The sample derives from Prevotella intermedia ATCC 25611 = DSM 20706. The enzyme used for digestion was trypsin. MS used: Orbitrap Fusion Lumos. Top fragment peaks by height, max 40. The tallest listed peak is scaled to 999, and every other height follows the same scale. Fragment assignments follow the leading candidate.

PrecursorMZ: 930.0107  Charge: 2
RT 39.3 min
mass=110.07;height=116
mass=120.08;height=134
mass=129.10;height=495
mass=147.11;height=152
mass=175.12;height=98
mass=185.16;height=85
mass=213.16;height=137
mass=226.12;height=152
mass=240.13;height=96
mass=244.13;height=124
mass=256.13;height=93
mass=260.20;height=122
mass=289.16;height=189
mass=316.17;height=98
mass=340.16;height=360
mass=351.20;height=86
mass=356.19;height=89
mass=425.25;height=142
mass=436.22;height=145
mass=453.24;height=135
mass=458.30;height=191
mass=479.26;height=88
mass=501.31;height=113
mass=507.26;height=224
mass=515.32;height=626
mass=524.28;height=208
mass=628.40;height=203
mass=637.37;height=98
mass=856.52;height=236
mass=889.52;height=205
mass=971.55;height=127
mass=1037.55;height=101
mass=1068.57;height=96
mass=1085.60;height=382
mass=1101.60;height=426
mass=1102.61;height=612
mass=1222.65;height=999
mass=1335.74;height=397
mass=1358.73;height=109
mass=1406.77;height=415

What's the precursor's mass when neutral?
Multiplying (m/z − 1.00728) by 2 gives a neutral mass of 1858.007 Da.

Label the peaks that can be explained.
y1	175.12
y3	289.16
y5	501.31
y8	856.52
y9	971.55
y10	1085.60
y11	1222.65
y12	1335.74
y13	1406.77
b3	226.12
b4	340.16
b5	453.24
b6	524.28
b7	637.37
y10-NH3	1068.57
b5-NH3	436.22
b6-NH3	507.26
a5	425.25
LV-CO internal	185.16
LV internal	213.16
AGNI internal	356.19
immonium H	110.07

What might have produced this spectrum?
PAGNIAIHNDELILVGGR [very high]

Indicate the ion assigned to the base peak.
The peak at m/z 1222.65 is assigned to y11, which represents the last 11 residues (HNDELILVGGR), charge 1+.

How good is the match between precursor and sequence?
Theoretical m/z 930.0103; mass error +0.4 ppm.